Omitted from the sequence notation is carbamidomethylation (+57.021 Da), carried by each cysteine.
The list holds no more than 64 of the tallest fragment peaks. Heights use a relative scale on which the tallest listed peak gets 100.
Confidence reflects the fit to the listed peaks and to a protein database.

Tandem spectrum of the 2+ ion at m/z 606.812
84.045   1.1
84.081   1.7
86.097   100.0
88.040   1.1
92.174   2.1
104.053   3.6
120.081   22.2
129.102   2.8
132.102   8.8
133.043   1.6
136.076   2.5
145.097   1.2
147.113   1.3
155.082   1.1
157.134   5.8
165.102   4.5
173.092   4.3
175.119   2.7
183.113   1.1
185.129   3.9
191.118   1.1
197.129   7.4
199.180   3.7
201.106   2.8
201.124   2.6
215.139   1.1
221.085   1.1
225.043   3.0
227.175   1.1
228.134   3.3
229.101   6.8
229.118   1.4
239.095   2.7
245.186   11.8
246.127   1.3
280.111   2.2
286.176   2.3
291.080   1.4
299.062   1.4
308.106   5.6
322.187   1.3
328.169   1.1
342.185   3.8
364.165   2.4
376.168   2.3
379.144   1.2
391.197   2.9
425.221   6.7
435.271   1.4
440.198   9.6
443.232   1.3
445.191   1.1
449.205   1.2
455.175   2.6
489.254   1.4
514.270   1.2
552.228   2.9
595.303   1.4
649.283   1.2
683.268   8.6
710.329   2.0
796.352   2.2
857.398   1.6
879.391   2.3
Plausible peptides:
#1 FCFPMLTALI (almost certain, 99%)
PTMs: only the fixed ones; Theoretical neutral mass: 1211.6083 Da; Bond coverage: 7 of 9; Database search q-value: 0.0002; Taxon: Aliivibrio salmonicida; Precursor neutral mass: 1211.609 Da; Order not shown by the fragments: F1-C2, T7-A8
Assigned peaks: 132.10: y1 | 245.19: y2 | 308.11: b2 | 455.18: b3 | 552.23: b4 | 683.27: b5 | 796.35: b6 | 227.18: y2-H2O | 879.39: b7-H2O | 280.11: a2 | 145.10: internal-TA-CO | 155.08: internal-TA-H2O | 157.13: internal-AL-CO | 173.09: internal-TA | 185.13: internal-AL | 197.13: internal-LT-H2O | 201.11: internal-PM-CO | 215.14: internal-LT | 229.10: internal-PM | 286.18: internal-LTA | 342.19: internal-PML | 376.17: internal-FPM | 443.23: internal-PMLT | 489.25: internal-FPML | 514.27: internal-PMLTA | 86.10: Imm-L/I | 104.05: Imm-M | 120.08: Imm-F | 133.04: Imm-C(cam)
Likely also present: LNYILLDIFDCIFR, 3+, precursor 605.66. Ions: 175.12: y1 | 228.13: b2 | 322.19: y2 | 391.20: b3 | 435.27: y3 | 595.30: y4 | 710.33: y5 | 857.40: y6

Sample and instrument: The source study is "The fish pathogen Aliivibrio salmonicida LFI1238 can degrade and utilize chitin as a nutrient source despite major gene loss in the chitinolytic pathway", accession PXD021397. The sample was obtained from Aliivibrio salmonicida LFI1238. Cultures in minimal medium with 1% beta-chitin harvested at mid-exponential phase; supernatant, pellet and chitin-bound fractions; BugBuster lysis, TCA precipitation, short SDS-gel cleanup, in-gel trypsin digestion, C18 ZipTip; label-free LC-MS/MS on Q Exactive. Recorded for this sample: strain: LFI1238; medium: minimal medium with 1% beta-chitin as sole carbon source; time: mid-exponential phase. Proteolysis was carried out with trypsin. Acquisition details: instrument Q Exactive, fragmentation HCD.